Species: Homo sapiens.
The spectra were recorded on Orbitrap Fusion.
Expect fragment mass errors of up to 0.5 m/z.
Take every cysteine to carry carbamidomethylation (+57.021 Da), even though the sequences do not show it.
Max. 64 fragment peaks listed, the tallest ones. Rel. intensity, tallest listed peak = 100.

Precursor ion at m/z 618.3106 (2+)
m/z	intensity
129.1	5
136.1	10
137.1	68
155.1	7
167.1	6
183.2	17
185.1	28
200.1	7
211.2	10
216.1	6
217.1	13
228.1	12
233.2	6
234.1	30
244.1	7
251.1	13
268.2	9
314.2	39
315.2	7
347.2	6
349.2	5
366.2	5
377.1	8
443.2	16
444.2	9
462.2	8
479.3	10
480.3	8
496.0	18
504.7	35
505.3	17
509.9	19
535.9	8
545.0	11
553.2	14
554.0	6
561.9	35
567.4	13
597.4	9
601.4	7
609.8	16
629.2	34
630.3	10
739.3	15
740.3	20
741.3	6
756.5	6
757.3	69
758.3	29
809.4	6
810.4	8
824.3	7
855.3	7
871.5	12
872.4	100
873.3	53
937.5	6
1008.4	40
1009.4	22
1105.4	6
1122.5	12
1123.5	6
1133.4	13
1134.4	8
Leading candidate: LNK[+8.0142]DQWEER[+10.0083]
Match probability: 0.99
Chemical formula: C40[13C]12H80N10[15N]6O18 | Mass error: +0.4 ppm | Protein match: Moesin (MSN, P26038)
Fragment annotation:
129.1	5	unassigned
136.1	10	unassigned
137.1	68	unassigned
155.1	7	unassigned
167.1	6	y1-H2O
183.2	17	unassigned
185.1	28	y1
200.1	7	a2
211.2	10	b2-NH3
216.1	6	unassigned
217.1	13	unassigned
228.1	12	b2
233.2	6	unassigned
234.1	30	unassigned
244.1	7	unassigned
251.1	13	unassigned
268.2	9	unassigned
314.2	39	y2
315.2	7	unassigned
347.2	6	b3-NH3
349.2	5	unassigned
366.2	5	unassigned
377.1	8	unassigned
443.2	16	y3
444.2	9	unassigned
462.2	8	b4-NH3
479.3	10	b4
480.3	8	unassigned
496.0	18	unassigned
504.7	35	y7²⁺
505.3	17	unassigned
509.9	19	unassigned
535.9	8	unassigned
545.0	11	unassigned
553.2	14	unassigned
554.0	6	unassigned
561.9	35	y8²⁺
567.4	13	unassigned
597.4	9	unassigned
601.4	7	unassigned
609.8	16	unassigned
629.2	34	y4
630.3	10	y4+i
739.3	15	y5-H2O
740.3	20	y5-NH3
741.3	6	y5-NH3+i
756.5	6	unassigned
757.3	69	y5
758.3	29	y5+i
809.4	6	unassigned
810.4	8	unassigned
824.3	7	unassigned
855.3	7	y6-NH3
871.5	12	unassigned
872.4	100	y6
873.3	53	y6+i
937.5	6	unassigned
1008.4	40	y7
1009.4	22	y7+i
1105.4	6	y8-NH3
1122.5	12	y8
1123.5	6	y8+i
1133.4	13	unassigned
1134.4	8	unassigned